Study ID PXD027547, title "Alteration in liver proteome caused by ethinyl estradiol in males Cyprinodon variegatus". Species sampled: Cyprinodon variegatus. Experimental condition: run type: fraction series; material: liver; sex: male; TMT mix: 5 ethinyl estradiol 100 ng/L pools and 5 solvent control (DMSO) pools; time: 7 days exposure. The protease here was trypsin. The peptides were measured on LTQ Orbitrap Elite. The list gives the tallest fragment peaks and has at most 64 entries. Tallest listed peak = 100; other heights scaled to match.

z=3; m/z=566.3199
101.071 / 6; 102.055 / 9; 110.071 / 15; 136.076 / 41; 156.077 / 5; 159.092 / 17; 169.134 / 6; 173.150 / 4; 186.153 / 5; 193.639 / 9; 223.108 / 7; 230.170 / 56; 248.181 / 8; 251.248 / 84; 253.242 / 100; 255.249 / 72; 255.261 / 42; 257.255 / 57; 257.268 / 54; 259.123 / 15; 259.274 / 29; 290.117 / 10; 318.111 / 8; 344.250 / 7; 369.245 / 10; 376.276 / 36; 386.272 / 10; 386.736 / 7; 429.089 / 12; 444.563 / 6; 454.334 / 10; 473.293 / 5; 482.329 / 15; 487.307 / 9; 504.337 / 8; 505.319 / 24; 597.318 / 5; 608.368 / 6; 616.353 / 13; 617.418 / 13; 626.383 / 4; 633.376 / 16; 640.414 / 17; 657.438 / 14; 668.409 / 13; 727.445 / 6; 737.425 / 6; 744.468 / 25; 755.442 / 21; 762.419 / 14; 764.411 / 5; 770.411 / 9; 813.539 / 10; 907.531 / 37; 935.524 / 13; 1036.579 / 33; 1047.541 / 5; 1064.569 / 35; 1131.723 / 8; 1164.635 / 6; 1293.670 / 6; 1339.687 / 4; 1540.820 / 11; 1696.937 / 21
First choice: [TMT6plex]-RIWSYEQEK[TMT6plex] (confident)
Modifications: a TMT 6/10/11-plex tag on the N-terminus and a TMT 6/10/11-plex tag on K9
Elemental formula: C72[13C]8H123N17[15N]2O21
Explained intensity: 40%
Backbone bonds with an ion: 6 of 8
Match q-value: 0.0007
Protein's organism: Cyprinodon variegatus
Cleavage: one end was not made by the enzyme
Order not shown by the fragments: I2-S4
Ion assignments:
* 376.276 = y1
* 505.319 = y2
* 633.376 = y3
* 762.419 = y4
* 386.272 = b1
* 193.639 = b1++
* 386.736 = b4++
* 935.524 = b5
* 1064.569 = b6
* 487.307 = y2-H2O
* 616.353 = y3-NH3
* 1293.670 = y8-H2O
* 482.329 = b2-NH3
* 668.409 = b3-NH3
* 755.442 = b4-NH3
* 1047.541 = b6-NH3
* 657.438 = a3
* 907.531 = a5
* 1036.579 = a6
* 1696.937 = prec
* 101.071 = immonium Q
* 102.055 = immonium E
* 136.076 = immonium Y
* 159.092 = immonium W
* 230.170 = intact tag